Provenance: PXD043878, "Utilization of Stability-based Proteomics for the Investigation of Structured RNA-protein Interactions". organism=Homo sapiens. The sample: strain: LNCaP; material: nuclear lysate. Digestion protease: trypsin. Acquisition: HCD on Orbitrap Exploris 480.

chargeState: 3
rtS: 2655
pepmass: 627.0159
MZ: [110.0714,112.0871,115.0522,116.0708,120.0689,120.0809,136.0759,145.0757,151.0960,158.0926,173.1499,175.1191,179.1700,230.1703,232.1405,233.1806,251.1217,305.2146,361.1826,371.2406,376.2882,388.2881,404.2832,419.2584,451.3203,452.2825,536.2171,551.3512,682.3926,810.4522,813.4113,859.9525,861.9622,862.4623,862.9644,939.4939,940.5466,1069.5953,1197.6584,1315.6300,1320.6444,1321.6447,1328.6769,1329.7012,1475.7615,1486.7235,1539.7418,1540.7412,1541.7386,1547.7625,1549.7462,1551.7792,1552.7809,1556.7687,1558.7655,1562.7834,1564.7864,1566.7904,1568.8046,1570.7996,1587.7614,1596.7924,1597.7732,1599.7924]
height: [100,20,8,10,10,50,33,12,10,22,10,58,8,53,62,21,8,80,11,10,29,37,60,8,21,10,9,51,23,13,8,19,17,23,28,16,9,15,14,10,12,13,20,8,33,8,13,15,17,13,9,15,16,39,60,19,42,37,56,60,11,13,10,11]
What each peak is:
112.0871  R-17 immonium
120.0809  F immonium
158.0926  y(1)-17
175.1191  y(1)
232.1405  y(2)
305.2146  tag ion
361.1826  y(3)
376.2882  a(1)
404.2832  b(1)
536.2171  int. FMQE
551.3512  b(2)
682.3926  b(3)
810.4522  b(4)
939.4939  b(5)
940.5466  y(5)
1069.5953  y(6)
1197.6584  y(7)
1475.7615  y(9)
Peptide matches:
  (+304.21)-VFMQEFK(+304.21)EGR 0.99
Theoretical neutral mass: 1878.0319 Da | Share of listed intensity explained: 37% | Cleavages seen: 8 of 9 | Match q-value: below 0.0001 | Protein: Actin-related protein 2/3 complex subunit 2 (ARPC2, O15144) | Position in protein: 180-189 | Taxon: Homo sapiens | Precursor neutral mass: 1878.026 Da